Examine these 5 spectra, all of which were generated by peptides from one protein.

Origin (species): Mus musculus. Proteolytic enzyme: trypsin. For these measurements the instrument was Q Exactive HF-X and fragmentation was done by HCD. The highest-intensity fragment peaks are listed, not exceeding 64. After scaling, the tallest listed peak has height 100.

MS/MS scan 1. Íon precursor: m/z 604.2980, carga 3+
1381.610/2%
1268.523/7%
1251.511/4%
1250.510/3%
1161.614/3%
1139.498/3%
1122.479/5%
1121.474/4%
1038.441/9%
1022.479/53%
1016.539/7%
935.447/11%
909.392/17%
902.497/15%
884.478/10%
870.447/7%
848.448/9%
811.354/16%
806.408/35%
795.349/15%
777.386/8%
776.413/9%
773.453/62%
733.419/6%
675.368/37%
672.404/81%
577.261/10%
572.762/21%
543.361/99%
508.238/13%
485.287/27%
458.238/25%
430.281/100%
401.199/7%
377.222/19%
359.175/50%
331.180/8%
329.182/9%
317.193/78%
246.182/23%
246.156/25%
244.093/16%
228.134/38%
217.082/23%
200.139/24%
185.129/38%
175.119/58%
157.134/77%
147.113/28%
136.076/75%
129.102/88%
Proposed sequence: AKEESSYNETELLAAR
Match confidence: very high, 99%
Fragment ions: 136.076 immonium Y | 157.134 int(LA-CO) | 175.119 y1 | 185.129 int(LA) | 200.139 b2 | 217.082 int(ES) | 244.093 int(NE) | 246.156 y2 | 317.193 y3 | 329.182 b3 | 430.281 y4 | 543.361 y5 | 672.404 y6 | 773.453 y7 | 795.349 b7 | 884.478 y8-H2O | 902.497 y8 | 909.392 b8 | 1016.539 y9 | 1038.441 b9 | 1121.474 b10-H2O | 1122.479 b10-H2O 13C | 1139.498 b10 | 1250.510 b11-H2O | 1251.511 b11-NH3 | 1268.523 b11 | 1381.610 b12

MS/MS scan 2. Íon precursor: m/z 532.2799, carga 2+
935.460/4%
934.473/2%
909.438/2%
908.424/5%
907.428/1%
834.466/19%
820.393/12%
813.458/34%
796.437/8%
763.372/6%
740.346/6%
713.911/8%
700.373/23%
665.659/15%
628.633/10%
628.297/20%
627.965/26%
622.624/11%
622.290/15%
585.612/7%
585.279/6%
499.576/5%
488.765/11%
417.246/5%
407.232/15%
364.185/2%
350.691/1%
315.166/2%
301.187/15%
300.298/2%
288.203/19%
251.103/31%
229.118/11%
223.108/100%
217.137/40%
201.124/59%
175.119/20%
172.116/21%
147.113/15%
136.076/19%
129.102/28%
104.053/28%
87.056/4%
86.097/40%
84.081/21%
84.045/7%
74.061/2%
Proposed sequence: SYLNREGPK
Match confidence: very high, 99%
Fragment ions: 84.045 immonium E-H2O | 84.081 immonium K-NH3 | 86.097 immonium L/I | 87.056 immonium N | 129.102 y1-H2O | 136.076 immonium Y | 147.113 y1 | 223.108 a2 | 251.103 b2 | 301.187 y3 | 350.691 y6^2 | 364.185 b3 | 407.232 y7^2 | 488.765 y8^2 | 700.373 y6 | 763.372 b6 | 796.437 y7-NH3 | 813.458 y7 | 820.393 b7

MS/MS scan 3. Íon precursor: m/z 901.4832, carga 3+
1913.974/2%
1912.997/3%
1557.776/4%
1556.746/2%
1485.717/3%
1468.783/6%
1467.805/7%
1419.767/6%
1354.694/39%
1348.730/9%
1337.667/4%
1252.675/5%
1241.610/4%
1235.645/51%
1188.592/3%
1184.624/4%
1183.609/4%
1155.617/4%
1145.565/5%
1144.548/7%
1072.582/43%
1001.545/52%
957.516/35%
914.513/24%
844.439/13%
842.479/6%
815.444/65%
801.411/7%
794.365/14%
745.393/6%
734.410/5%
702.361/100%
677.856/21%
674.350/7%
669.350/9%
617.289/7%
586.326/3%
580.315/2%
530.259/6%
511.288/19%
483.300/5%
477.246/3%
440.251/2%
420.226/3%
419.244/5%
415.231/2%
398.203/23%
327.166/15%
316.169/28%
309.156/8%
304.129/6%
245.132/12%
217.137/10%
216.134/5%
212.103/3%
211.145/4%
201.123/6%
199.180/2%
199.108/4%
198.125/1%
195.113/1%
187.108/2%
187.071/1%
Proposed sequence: SKQNWSLLPTQAIYASVLPGELMR
Match confidence: very high, 99%
Fragment ions: 187.071 int(GE) | 187.108 int(SV) | 198.125 b2-H2O | 199.108 b2-NH3 | 201.123 int(SL) | 211.145 int(LP) | 216.134 b2 | 327.166 b3-NH3 | 398.203 int(PTQA) | 419.244 y3 | 440.251 int(LPTQ) | 511.288 int(PTQAI) | 669.350 b12-NH3^2 | 674.350 int(PTQAIY) | 677.856 b12^2 | 702.361 y6 | 815.444 y7 | 844.439 b7 | 914.513 y8 | 957.516 b8 | 1001.545 y9 | 1072.582 y10 | 1155.617 b10 | 1235.645 y11 | 1348.730 y12 | 1419.767 y13 | 1467.805 b13
Apparently also in the isolation window: MLAMPLDLDALSPEER [z=2] - 245.132 b2 | 316.169 b3 | 530.259 y4 | 617.289 y5 | 801.411 y7 | 1144.548 y10 | 1354.694 y12 | 1485.717 y13

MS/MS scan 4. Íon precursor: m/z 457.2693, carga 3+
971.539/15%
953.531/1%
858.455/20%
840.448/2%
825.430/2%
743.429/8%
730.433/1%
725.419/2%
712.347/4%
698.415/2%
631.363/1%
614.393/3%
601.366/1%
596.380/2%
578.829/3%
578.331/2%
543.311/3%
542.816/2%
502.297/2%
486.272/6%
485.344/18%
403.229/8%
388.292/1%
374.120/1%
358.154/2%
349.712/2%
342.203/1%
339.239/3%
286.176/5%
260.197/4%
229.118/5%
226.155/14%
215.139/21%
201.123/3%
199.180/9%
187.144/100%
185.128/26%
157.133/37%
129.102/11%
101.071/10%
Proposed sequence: TLALLDEEPKIK
Match confidence: very high, 99%
Fragment ions: 129.102 y1-H2O | 157.133 int(LA-CO) | 185.128 int(LA) | 187.144 a2 | 201.123 int(LD-CO) | 215.139 b2 | 226.155 int(PK) | 229.118 int(LD) | 260.197 y2 | 286.176 b3 | 339.239 int(PKI) | 342.203 int(LLD) | 374.120 int(DEE) | 388.292 y3 | 485.344 y4 | 486.272 y8^2 | 542.816 y9^2 | 578.331 y10^2 | 596.380 y5-H2O | 614.393 y5 | 725.419 y6-H2O | 743.429 y6 | 840.448 y7-H2O | 858.455 y7 | 953.531 y8-H2O | 971.539 y8

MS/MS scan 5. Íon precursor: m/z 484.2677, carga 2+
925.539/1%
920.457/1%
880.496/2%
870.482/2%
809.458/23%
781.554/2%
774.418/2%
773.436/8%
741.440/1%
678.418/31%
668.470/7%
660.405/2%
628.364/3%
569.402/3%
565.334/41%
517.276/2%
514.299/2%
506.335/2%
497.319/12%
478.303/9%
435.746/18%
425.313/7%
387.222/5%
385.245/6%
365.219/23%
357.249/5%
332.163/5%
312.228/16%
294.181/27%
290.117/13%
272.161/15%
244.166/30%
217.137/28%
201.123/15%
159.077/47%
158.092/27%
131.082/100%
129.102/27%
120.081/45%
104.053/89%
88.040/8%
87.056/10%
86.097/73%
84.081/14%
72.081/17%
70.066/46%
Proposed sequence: SAMLSIAFK
Match confidence: very high, 99%
Fragment ions: 84.081 immonium K-NH3 | 86.097 immonium L/I | 104.053 immonium M | 120.081 immonium F | 129.102 y1-H2O | 131.082 a2 | 159.077 b2 | 201.123 int(LS) | 272.161 int(SIA) | 290.117 b3 | 294.181 y2 | 332.163 int(MLS) | 365.219 y3 | 385.245 int(LSIA) | 478.303 y4 | 565.334 y5 | 660.405 y6-H2O | 678.418 y6 | 809.458 y7 | 880.496 y8

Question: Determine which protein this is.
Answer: Replication factor C subunit 1 (Rfc1, P35601).

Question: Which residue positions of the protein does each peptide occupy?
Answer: TLALLDEEPKIK (227-238), AKEESSYNETELLAAR (321-336), SYLNREGPK (381-389), SAMLSIAFK (766-774), SKQNWSLLPTQAIYASVLPGELMR (911-934).

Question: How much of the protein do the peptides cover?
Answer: Coverage by residue: 70 of 1131 (6%).